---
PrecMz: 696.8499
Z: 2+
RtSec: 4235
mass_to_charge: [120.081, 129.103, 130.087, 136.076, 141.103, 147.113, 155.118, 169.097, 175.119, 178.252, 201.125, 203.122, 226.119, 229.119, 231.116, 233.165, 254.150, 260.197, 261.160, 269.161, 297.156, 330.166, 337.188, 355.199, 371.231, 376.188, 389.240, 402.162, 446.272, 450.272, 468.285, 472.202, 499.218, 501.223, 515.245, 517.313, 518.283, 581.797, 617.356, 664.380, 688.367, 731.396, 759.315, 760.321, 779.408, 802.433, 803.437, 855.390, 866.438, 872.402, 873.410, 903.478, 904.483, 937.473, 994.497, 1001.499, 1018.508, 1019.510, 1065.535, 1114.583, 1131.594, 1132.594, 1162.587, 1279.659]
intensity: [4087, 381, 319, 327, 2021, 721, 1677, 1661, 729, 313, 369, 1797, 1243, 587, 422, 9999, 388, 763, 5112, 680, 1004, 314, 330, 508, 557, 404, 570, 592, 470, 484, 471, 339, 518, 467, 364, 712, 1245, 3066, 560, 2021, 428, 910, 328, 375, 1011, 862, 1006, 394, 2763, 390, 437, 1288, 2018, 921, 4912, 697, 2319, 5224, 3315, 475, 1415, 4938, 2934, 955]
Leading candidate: VMPAGASDFASALR
Conf.: high, 99%
Mods: none
Precursor error: -1.1 ppm
Share of listed intensity explained: 36%
Backbone bonds with an ion: 10 of 13
Cleavage: one end was not made by the enzyme
Annotation: F immonium 120.08, y1 175.12, a2 203.12, internal PAG 226.12, b2 231.12, internal PAGA 297.16, y4 446.27, internal PAGASD 499.22, y5 517.31, y12^2+ 581.80, y6 664.38, y7 779.41, y8 866.44, y9 937.47, y10 994.50, y11 1065.54, y12 1162.59

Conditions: This one is from Moorella thermoacetica ATCC 39073. Experimental condition: strain: ATCC 39073. The proteins were cleaved with trypsin. MS/MS on Orbitrap Fusion Lumos, fragmentation by HCD.